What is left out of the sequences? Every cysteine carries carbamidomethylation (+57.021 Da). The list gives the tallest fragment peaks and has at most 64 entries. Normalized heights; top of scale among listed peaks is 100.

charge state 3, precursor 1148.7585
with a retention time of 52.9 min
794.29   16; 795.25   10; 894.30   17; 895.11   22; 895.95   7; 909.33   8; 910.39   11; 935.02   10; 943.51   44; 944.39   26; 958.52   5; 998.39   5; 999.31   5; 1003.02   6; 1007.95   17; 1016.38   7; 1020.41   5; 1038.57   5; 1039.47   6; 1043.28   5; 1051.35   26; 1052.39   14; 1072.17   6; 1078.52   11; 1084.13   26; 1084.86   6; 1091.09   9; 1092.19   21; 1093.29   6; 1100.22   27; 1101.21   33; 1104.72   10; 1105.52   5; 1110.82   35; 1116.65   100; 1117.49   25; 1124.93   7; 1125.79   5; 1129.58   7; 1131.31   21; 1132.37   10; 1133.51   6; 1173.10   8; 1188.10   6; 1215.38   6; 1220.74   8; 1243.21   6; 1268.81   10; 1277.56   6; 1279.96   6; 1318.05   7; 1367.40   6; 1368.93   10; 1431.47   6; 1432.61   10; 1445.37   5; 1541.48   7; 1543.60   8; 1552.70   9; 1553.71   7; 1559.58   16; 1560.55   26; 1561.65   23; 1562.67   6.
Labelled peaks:
794.29	y7
909.33	y8
1038.57	y9
895.11	y15^2
943.51	y16^2
1016.38	b10
1431.47	b14
1559.58	b15
1020.41	y9-H2O
958.52	y17-H3PO4^2
1368.93	b26-H3PO4^2
795.25	y7 13C
Candidates, best first:
  ELVGDTGSQEGDNEQPS(ph)GS(ph)ETEEDPSAS(ph)PQK (low, 45%)
  ELVGDTGSQEGDNEQPS(ph)GSET(ph)EEDPSAS(ph)PQK (very low, 15%)
  ELVGDTGSQEGDNEQPSGS(ph)ET(ph)EEDPSAS(ph)PQK (very low, 10%)
Same sequence; the site is what is uncertain.

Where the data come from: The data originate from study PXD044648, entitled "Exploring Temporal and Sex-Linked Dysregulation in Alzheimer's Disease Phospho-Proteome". Species sampled: Mus musculus. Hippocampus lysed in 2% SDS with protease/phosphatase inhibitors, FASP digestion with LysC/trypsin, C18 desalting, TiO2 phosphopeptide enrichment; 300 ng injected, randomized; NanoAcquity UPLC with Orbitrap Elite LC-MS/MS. Conditions of this sample: material: hippocampus; time: 9 months of age; extract: TiO2-enriched phosphopeptides. Enzyme: trypsin. Mass spectrometer: LTQ Orbitrap Elite. Fragmentation method: CID. Expect fragment mass errors of up to 0.5 m/z.